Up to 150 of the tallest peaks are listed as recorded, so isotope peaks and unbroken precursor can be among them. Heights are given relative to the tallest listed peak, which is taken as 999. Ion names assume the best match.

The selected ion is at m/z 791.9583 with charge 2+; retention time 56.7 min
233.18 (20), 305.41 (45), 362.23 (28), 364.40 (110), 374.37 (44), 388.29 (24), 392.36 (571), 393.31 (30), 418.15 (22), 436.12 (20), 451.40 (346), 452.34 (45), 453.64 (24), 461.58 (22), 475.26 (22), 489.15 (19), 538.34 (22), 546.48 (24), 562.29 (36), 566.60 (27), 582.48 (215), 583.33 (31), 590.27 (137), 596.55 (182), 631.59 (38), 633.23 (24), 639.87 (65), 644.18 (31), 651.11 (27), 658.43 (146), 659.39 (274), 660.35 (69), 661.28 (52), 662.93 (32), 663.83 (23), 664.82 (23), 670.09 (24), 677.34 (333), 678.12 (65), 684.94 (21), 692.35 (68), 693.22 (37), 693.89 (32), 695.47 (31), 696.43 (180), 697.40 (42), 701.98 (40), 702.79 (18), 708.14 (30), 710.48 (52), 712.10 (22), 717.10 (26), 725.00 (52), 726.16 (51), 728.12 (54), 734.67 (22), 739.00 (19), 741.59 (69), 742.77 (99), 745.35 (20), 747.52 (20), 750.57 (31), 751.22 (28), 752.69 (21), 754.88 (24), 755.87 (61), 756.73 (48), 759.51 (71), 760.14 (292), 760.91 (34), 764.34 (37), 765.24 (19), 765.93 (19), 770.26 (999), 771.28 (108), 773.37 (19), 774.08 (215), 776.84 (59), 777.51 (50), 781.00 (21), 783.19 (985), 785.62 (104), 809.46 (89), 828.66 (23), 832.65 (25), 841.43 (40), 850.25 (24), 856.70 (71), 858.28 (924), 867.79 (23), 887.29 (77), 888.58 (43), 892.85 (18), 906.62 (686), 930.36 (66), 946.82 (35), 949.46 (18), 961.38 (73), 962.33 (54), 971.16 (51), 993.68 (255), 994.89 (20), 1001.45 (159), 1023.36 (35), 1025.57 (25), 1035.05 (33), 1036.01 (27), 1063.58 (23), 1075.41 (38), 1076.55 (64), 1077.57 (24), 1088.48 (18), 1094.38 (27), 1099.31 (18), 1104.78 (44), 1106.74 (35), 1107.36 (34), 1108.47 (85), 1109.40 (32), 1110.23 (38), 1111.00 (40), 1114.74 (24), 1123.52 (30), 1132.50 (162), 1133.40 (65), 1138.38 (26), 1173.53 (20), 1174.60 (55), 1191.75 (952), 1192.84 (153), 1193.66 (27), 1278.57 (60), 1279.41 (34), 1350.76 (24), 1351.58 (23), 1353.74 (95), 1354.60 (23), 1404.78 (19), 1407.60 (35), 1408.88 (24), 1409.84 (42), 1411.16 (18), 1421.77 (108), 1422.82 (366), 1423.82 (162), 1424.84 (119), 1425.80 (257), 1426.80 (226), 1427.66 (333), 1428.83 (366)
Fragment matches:
451.40,y(1)
582.48,y(2)
696.43,y(3)
809.46,y(4)
906.62,y(5)
993.68,y(6)
1191.75,y(8)
596.55,y(8)^2
392.36,b(1)
590.27,b(3)
677.34,b(4)
659.39,b(4)-H2O
1114.74,b(8)-H2O
364.40,a(1)
783.19,prec-H2O^2
393.31,b(1)+i
452.34,y(1)+i
583.33,y(2)+i
660.35,b(4)-H2O+i
697.40,y(3)+i
1192.84,y(8)+i
Peptide call: [+304.2071]-SPTSPLNMK[+304.2071]
Match probability: 99%
Elemental formula: C57[13C]14H121N13[15N]4O20S | Theoretical neutral mass: 1581.9046 Da | Mass error: -1.6 ppm | Matched intensity: 39% | Bonds covered: 7 of 8 | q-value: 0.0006 | Taxon: Homo sapiens | Neutral mass: 1581.902 Da

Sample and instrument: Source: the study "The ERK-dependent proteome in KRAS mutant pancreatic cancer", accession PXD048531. The sample is from Homo sapiens. The study maps ERK-dependent protein and phosphosite changes in KRAS mutant pancreatic cancer cell lines treated with the selective ERK1/2 inhibitor SCH772984 or DMSO for 1 and 24 h. Each cell line forms one TMTpro 16-plex set (quadruplicates per condition and time), fractionated by high-pH reversed phase and analysed for global proteome and Fe-NTA/TiO2-enriched phosphoproteome. Urea lysis, reduction/alkylation, LysC/trypsin digestion, TMTpro 16-plex labelling, high-pH RP fractionation (24 proteome fractions; Fe-NTA then TiO2 phosphoenrichment), nanoLC C18 120 min on Orbitrap Fusion Lumos, SPS-MS3 for proteome, HCD MS2 for phosphoproteome. Conditions of this sample: material: cultured cells; health: pancreatic ductal adenocarcinoma (KRAS mutant); extract: total peptides (global proteome); multiplexed conditions: SCH772984 1 uM vs vehicle (DMSO), 1 h and 24 h; fraction: 15. Protease: trypsin. Peptides were fragmented with CID and the spectra were recorded on Orbitrap Fusion Lumos. Fragment m/z values are accurate only to about 0.5.